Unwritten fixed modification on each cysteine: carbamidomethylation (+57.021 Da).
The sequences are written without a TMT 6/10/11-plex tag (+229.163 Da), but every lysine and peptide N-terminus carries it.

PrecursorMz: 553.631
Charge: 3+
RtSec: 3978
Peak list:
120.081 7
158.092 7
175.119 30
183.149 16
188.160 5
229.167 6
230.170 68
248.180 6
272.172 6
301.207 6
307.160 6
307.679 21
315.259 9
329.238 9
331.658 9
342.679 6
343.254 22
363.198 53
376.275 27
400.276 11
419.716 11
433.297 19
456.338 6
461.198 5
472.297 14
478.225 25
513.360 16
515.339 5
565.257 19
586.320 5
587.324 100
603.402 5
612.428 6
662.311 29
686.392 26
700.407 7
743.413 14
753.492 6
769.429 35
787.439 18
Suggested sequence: IEDVTPIPSDSTR (prob. 0.99)
Mods: only the fixed ones; Molecular formula: C68[13C]4H120N17[15N]O26; Calculated monoisotopic mass: 1657.8726 Da; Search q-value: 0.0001; Observed mass: 1657.871 Da; Order taken from the database: P6-I7, S11-T12
Assignments: {"587.324": "b3", "230.170": "cleaved tag", "363.198": "y3", "769.429": "b5-H2O", "175.119": "y1", "662.311": "y6", "686.392": "b4", "478.225": "y4", "343.254": "b1", "565.257": "y5", "787.439": "b5", "472.297": "b2", "315.259": "a1", "331.658": "y6^2+", "158.092": "y1-NH3", "461.198": "y4-NH3"}

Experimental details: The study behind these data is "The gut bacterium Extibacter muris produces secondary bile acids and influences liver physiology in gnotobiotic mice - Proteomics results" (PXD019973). Source organism: Mus musculus. Experimental condition: material: liver. Proteins were proteolysed with trypsin. Tandem mass spectra were obtained on Q Exactive HF.